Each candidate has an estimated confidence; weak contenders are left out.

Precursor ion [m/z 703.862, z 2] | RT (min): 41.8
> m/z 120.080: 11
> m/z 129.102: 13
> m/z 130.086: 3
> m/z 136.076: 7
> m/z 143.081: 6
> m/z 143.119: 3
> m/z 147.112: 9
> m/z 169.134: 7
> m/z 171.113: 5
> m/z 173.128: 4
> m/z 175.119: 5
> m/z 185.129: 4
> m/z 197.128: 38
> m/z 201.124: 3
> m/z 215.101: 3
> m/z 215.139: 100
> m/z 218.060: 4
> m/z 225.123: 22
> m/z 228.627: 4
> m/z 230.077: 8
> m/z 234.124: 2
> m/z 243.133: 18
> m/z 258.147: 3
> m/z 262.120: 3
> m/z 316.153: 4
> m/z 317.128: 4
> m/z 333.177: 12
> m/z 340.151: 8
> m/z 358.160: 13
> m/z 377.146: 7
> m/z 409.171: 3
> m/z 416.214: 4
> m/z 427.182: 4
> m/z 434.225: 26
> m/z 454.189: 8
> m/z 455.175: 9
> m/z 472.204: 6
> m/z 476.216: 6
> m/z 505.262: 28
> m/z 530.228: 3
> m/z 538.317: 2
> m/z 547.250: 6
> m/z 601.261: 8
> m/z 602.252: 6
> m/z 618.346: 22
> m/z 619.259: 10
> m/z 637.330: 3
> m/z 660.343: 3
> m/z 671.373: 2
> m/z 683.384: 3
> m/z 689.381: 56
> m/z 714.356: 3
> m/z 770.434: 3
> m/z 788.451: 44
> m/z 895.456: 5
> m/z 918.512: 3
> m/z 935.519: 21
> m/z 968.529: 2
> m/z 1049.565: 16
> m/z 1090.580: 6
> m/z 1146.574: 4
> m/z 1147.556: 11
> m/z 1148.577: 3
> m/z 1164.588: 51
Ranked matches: no peptide assigned
Neutral mass: 1405.709 Da

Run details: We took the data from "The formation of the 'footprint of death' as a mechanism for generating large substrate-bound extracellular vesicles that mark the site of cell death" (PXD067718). The sample was obtained from Homo sapiens. The sample: strain: A431; treatment: BH3-mimetic cocktail (ABT-737 plus S63845); dose: 2.5 µM ABT-737, 0.5 µM S63845. For digestion, trypsin was used. The fragmentation method was HCD, and the measurements were made on Orbitrap Eclipse.